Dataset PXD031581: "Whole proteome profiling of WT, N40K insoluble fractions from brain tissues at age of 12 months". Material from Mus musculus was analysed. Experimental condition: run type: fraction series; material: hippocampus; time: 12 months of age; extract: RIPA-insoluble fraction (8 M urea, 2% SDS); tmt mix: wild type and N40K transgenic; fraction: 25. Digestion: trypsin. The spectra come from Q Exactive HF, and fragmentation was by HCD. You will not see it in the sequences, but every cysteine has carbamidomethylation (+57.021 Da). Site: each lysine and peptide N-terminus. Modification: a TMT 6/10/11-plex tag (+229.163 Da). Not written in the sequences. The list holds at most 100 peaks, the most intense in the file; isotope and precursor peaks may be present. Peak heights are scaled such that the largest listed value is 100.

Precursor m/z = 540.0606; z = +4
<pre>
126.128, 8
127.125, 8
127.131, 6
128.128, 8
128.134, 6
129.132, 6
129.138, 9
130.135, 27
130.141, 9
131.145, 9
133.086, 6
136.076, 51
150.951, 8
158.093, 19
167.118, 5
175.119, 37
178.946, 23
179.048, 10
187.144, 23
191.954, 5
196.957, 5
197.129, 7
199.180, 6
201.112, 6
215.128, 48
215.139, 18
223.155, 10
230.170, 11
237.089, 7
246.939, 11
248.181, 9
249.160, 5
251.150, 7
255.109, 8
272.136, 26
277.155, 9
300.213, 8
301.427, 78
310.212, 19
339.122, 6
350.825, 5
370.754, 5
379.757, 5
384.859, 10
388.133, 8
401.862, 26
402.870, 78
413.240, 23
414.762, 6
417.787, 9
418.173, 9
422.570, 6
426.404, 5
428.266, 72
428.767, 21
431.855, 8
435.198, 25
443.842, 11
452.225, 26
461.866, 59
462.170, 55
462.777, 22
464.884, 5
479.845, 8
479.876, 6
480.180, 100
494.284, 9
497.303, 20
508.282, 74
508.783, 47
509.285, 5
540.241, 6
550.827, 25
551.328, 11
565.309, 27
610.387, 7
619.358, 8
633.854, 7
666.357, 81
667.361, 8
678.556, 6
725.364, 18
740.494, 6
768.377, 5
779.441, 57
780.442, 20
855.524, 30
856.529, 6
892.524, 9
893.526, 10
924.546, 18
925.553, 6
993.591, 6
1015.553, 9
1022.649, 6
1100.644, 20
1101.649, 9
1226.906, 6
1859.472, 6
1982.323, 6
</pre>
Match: RQLLN[Deamidated]CLHIITLYNR
Certainty: very strong
Runners-up: none in contention
Formula: C93[13C]4H162N27[15N]O25S; Monoisotopic mass: 2156.2091 Da; Explained intensity: 45%; Bond coverage: 9 of 14; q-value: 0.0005
Peaks accounted for:
126.128	tag reporter
127.125	tag reporter
127.131	tag reporter
128.128	tag reporter
128.134	tag reporter
129.132	tag reporter
129.138	tag reporter
130.135	tag reporter
130.141	tag reporter
131.145	tag reporter
136.076	Imm-Y
158.093	y1-NH3
175.119	y1
230.170	tag ion
272.136	y2-NH3
370.754	b4^2+
422.570	b8^3+
428.266	b5^2+
428.767	b5^2+ isotope
435.198	y3-NH3
452.225	y3
497.303	b2-NH3
508.282	b6^2+
508.783	b6^2+ isotope
509.285	b6^2+ 2nd isotope
565.309	y4
610.387	b3-NH3
666.357	y5
667.361	y5 isotope
740.494	b4
779.441	y6
780.442	y6 isotope
855.524	b5
856.529	b5 isotope
892.524	y7
893.526	y7 isotope
1015.553	b6